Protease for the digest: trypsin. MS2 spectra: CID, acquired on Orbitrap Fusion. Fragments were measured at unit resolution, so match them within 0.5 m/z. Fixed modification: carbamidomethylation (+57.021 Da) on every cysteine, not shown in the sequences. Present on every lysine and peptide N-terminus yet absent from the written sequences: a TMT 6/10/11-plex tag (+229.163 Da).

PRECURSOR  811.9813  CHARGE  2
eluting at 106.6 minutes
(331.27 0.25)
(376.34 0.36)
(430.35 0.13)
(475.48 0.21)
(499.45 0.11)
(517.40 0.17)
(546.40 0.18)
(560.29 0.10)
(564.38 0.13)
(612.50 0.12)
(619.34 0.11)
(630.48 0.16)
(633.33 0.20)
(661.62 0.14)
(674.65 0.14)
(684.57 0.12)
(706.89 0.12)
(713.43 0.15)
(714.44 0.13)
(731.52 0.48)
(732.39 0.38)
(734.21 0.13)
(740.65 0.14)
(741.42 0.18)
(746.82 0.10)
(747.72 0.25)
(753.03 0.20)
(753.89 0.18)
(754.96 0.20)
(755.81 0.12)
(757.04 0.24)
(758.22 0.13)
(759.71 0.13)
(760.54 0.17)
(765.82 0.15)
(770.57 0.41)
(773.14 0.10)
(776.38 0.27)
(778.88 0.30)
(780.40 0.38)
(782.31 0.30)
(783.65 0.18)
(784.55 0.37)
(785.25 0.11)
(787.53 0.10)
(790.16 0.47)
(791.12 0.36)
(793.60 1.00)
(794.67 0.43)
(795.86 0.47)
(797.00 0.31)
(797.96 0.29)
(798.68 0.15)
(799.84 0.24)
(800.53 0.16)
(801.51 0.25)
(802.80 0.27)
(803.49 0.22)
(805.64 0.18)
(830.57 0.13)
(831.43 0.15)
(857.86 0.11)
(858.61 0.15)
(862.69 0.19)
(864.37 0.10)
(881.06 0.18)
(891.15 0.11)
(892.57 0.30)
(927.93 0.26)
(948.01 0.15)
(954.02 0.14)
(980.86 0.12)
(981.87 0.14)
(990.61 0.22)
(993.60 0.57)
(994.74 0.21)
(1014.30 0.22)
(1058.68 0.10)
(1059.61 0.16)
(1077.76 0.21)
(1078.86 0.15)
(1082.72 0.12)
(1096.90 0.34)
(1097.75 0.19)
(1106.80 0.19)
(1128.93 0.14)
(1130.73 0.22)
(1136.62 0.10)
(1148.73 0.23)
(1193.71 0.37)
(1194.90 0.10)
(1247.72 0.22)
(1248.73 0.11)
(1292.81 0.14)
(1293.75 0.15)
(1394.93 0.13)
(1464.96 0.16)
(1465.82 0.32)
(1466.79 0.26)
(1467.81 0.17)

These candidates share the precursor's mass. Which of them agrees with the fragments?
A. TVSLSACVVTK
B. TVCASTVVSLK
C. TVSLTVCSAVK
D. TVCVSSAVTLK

Answer: C

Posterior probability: 99%
Fragment assignments:
331.27,b1
376.34,y1
430.35,b2
475.48,y2
499.45,b3-H2O
517.40,b3
546.40,y3
612.50,b4-H2O
630.48,b4
633.33,y4
731.52,b5
793.60,y5
794.67,y5 iso1
830.57,b6
892.57,y6
990.61,b7
993.60,y7
994.74,y7 iso1
1059.61,b8-H2O
1106.80,y8
1130.73,b9-H2O
1148.73,b9
1193.71,y9
1194.90,y9 iso1
1247.72,b10
1248.73,b10 iso1
1292.81,y10